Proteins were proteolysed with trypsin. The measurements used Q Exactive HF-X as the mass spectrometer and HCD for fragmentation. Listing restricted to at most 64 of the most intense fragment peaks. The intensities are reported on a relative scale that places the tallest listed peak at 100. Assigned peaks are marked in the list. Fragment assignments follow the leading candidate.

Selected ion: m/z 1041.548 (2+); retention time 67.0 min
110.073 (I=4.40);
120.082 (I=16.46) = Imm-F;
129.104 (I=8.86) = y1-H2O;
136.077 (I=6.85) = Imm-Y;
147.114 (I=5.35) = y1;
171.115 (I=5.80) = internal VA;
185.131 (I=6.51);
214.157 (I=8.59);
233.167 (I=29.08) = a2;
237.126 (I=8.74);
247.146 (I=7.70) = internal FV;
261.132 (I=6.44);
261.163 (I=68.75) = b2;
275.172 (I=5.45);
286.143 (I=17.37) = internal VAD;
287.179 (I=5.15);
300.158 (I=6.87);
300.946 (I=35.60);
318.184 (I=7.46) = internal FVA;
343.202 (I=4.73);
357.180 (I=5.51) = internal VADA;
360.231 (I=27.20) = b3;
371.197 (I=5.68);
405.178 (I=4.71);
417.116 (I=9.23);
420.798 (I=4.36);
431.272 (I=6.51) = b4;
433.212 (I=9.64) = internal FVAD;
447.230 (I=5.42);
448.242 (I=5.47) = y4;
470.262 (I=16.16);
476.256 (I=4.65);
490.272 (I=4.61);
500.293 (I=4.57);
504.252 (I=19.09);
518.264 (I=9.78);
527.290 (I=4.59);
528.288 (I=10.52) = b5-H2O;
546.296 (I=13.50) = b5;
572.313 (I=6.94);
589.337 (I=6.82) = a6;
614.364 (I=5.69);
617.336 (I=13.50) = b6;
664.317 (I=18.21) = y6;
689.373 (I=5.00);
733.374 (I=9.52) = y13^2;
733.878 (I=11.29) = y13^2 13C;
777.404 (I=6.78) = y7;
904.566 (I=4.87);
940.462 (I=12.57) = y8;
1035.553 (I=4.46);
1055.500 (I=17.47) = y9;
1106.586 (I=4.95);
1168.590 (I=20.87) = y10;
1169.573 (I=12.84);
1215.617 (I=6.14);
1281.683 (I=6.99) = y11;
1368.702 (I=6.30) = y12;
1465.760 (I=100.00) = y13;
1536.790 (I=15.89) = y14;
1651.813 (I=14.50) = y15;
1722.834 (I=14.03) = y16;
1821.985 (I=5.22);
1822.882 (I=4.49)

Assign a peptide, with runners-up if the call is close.
IFVADAPSILDYLSEEATK
Confidence: high, 99%

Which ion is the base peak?
Assignment for m/z 1465.760: y13, i.e. the last 13 residues (PSILDYLSEEATK), charge 1+.

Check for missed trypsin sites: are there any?
Zero.

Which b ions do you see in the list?
b2, b3, b4, b5 and b6.

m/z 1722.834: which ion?
m/z 1722.834 = y16; the last 16 residues (ADAPSILDYLSEEATK), charge 1+.